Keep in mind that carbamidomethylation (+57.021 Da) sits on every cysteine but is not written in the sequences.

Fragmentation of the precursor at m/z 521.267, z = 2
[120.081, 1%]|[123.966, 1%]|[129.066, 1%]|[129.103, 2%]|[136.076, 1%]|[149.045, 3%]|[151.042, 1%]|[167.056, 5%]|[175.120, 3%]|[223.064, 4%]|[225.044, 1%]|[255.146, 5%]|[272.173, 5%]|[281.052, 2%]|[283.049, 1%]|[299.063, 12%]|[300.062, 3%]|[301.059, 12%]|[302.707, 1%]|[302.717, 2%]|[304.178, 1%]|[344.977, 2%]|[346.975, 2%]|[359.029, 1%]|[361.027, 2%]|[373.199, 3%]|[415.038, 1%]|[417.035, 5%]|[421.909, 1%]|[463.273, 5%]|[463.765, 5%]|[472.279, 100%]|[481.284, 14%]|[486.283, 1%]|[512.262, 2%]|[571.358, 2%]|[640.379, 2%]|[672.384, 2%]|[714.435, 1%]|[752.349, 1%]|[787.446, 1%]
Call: RFS[Phospho]LSVPR
P(correct): 99%
Modified residues: phosphorylation on S3
Source protein: Cyclin-dependent kinase 18 (CDK18, Q07002)
Position in protein: 12-19
Organism: Homo sapiens
Neutral mass: 1040.519 Da
Assignments:
[120.081, 1%] = imm. F|[123.966, 1%] = ?|[129.066, 1%] = ?|[129.103, 2%] = ?|[136.076, 1%] = ?|[149.045, 3%] = ?|[151.042, 1%] = ?|[167.056, 5%] = ?|[175.120, 3%] = y1+|[223.064, 4%] = ?|[225.044, 1%] = ?|[255.146, 5%] = y2-NH3+|[272.173, 5%] = y2+|[281.052, 2%] = ?|[283.049, 1%] = ?|[299.063, 12%] = ?|[300.062, 3%] = ?|[301.059, 12%] = ?|[302.707, 1%] = ?|[302.717, 2%] = ?|[304.178, 1%] = b2+|[344.977, 2%] = ?|[346.975, 2%] = ?|[359.029, 1%] = ?|[361.027, 2%] = ?|[373.199, 3%] = b3-H3PO4+|[415.038, 1%] = ?|[417.035, 5%] = ?|[421.909, 1%] = ?|[463.273, 5%] = ?|[463.765, 5%] = ?|[472.279, 100%] = precursor-H3PO4++|[481.284, 14%] = ?|[486.283, 1%] = b4-H3PO4+|[512.262, 2%] = precursor-H2O++|[571.358, 2%] = y5+|[640.379, 2%] = y6-H3PO4+|[672.384, 2%] = b6-H3PO4+|[714.435, 1%] = ?|[752.349, 1%] = b6-H2O+|[787.446, 1%] = y7-H3PO4+

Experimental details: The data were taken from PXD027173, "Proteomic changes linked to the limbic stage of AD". Organism: Homo sapiens. The sample: material: brain tissue, perirhinal cortex; clinical group: Alzheimer's disease (Braak stage III-IV); extract: Fe(III)-IMAC phosphopeptide enrichment. Protein cleavage by trypsin. The measurements used Q Exactive HF as the mass spectrometer and HCD for fragmentation.